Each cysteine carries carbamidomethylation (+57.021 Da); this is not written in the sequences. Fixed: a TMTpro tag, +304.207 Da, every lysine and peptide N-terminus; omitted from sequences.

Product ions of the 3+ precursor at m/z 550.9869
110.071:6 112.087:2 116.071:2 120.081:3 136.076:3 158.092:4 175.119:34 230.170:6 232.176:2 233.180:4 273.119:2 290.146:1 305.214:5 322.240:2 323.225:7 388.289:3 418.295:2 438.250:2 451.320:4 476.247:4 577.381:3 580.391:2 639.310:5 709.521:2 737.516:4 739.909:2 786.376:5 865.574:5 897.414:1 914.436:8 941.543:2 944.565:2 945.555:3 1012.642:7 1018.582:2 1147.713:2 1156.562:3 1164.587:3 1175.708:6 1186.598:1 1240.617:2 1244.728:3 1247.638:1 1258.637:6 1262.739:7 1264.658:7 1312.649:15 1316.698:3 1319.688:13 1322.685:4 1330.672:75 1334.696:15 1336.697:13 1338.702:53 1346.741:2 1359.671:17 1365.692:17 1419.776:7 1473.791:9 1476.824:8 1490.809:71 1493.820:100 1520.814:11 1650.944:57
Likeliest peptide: KQFYSVDR
Match confidence: 99%
Next best: none
Modifications: only the fixed ones
Precursor mass error: +0.1 ppm
Bonds covered: 7 of 7
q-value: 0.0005
Source protein: 1-phosphatidylinositol 4,5-bisphosphate phosphodiesterase gamma-1 (Plcg1, P10686)
Precursor neutral mass: 1649.939 Da
Order not fixed by the main ion series: none
Peak assignments: Imm-R-NH3 112.09, Imm-F 120.08, Imm-Y 136.08, y1-NH3 158.09, y1 175.12, y2-NH3 273.12, y2 290.15, cleaved tag 305.21, y4 476.25, y5 639.31, a1 709.52, b1 737.52, y6 786.38, b2 865.57, y7-NH3 897.41, y7 914.44, b3 1012.64, a4 1147.71, b4 1175.71, b5-H2O 1244.73, b5 1262.74, b7 1476.82, precursor 1650.94

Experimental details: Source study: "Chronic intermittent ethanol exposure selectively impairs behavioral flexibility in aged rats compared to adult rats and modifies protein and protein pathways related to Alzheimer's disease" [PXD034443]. Source species: Rattus norvegicus. Recorded for this sample: material: hippocampus; time: aged (70 weeks old at start); tmt mix: ethanol gavage and water gavage rats; fraction: 13. The protease here was trypsin. Data acquired on Q Exactive HF.